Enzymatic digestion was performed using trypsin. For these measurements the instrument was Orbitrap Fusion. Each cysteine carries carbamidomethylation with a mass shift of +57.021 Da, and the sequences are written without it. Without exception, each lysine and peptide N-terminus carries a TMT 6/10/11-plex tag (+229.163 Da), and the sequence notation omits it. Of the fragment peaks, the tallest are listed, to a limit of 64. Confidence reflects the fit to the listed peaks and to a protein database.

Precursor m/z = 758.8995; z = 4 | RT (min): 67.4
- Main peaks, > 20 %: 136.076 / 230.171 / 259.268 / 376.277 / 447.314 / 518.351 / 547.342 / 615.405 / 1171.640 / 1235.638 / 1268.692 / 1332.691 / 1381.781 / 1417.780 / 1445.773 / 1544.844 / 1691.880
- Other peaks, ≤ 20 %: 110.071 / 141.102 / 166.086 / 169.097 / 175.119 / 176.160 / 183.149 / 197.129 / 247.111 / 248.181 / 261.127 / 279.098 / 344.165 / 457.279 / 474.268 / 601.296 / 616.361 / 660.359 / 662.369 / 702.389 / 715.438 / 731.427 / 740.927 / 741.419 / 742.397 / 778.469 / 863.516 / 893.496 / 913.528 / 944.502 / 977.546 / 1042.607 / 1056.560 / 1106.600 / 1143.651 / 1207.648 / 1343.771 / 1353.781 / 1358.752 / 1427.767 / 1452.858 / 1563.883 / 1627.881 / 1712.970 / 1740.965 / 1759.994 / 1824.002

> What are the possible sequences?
{"M[Oxidation]KENEEPIVM[Oxidation]LTAYDYPAAK": "fairly confident"}

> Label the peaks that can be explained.
| m/z | ion |
|---|---|
| 376.277 | y1 |
| 447.314 | y2 |
| 518.351 | y3 |
| 615.405 | y4 |
| 778.469 | y5 |
| 893.496 | y6 |
| 1056.560 | y7 |
| 863.516 | b3 |
| 977.546 | b4 |
| 1106.600 | b5 |
| 1235.638 | b6 |
| 1332.691 | b7 |
| 1445.773 | b8 |
| 1544.844 | b9 |
| 1691.880 | b10 |
| 662.369 | y10-H2O++ |
| 1171.640 | b6-CH4SO |
| 1268.692 | b7-CH4SO |
| 1381.781 | b8-CH4SO |
| 1427.767 | b8-H2O |
| 1627.881 | b10-CH4SO |
| 1740.965 | b11-CH4SO |
| 944.502 | b12-H2O++ |
| 1207.648 | a6 |
| 1417.780 | a8 |
| 141.102 | int. PA-CO |
| 169.097 | int. PA |
| 247.111 | int. VM[Oxidation] |
| 261.127 | int. M[Oxidation]L |
| 279.098 | int. YD |
| 136.076 | immonium Y |
| 230.171 | intact tag |

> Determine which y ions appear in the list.
y1, y2, y3, y4, y5, y6 and y7.